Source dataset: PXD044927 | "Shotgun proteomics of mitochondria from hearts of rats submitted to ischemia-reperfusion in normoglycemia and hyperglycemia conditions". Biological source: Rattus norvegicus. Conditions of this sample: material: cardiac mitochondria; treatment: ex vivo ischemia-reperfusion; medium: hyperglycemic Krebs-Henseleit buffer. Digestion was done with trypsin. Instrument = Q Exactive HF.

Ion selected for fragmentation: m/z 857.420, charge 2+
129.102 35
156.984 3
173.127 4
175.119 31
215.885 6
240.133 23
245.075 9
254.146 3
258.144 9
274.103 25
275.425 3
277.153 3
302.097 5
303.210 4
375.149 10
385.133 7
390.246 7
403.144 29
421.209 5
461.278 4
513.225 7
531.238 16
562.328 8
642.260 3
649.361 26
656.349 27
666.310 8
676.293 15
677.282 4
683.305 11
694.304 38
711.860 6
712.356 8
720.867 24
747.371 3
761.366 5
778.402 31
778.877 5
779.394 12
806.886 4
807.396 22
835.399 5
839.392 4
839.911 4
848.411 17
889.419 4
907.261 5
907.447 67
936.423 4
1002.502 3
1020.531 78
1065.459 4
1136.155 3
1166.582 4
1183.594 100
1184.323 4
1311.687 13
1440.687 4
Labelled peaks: 175.12: y(1) +R; 303.21: y(2) +K; 390.25: y(3) +S; 461.28: y(4) +A; 562.33: y(5) +T; 649.36: y(6) +S; 778.40: y(7) +E; 907.45: y(8) +E; 1020.53: y(9) +I; 1183.59: y(10) +Y; 1311.69: y(11) +K; 656.35: y(11)++; 720.87: y(12)++ +E; 806.89: y(14)++ +GD; 274.10: b(3) +TGD; 403.14: b(4) +E; 531.24: b(5) +K; 694.30: b(6) +Y; 807.40: b(7) +I; 936.42: b(8) +E; 1065.46: b(9) +E; 761.37: y(7)-NH3; 1166.58: y(10)-NH3; 711.86: y(12)-H2O++; 712.36: y(12)-NH3++; 385.13: b(4)-H2O; 513.23: b(5)-H2O; 676.29: b(6)-H2O; 677.28: b(6)-NH3; 375.15: a(4); 666.31: a(6); 779.39: a(7); 848.41: precursor-H2O++; 240.13: internal EK-H2O; 245.08: internal DE; 258.14: internal EK; 277.15: internal YI; 302.10: internal GDE; 421.21: internal EKY
ID: TGDEKYIEESTASKR (99%)
Modified residues: none
Formula: C71H116N20O29
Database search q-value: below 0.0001
Protein's organism: Rattus norvegicus
Stretches of unproven order: G2-D3